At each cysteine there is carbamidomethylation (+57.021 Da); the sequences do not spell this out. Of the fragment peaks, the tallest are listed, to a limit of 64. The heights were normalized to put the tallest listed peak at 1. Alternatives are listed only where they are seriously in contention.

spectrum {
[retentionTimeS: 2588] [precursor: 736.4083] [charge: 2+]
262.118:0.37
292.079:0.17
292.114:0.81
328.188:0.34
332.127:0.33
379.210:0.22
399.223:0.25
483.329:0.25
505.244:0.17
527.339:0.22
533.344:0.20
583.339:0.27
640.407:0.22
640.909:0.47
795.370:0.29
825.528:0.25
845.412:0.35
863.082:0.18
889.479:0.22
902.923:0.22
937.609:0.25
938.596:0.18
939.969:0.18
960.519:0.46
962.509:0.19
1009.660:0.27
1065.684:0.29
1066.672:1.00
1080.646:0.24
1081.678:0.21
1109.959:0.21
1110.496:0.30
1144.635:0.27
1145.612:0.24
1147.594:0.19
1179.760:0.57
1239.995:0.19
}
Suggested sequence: DIVALAGTLLGDWK (fairly high)
Formula: C68H110N16O20
Explained intensity: 18%
Backbone bonds with an ion: 5 of 13
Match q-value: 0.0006
Precursor neutral mass: 1470.802 Da
Residues whose order the peaks leave open: D1-V3, G7-L10, G11-K14
Peak annotations: b3 (328.188), b4 (399.223), y4 (505.244), b6 (583.339), y8 (889.479), y9 (960.519), y11 (1144.635)

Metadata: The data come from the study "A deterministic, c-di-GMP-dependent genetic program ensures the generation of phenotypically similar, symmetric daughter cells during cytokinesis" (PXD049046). Sample species: Myxococcus xanthus. Sample conditions: material: cells; treatment: biotin 100 µM and cephalexin 35 µg/ml; time: 4 h; medium: 1% CTT liquid medium; extract: streptavidin enrichment of biotinylated proteins, on-bead tryptic digest. The digesting enzyme was trypsin. Mass spectrometer Orbitrap Exploris 480, fragmentation HCD.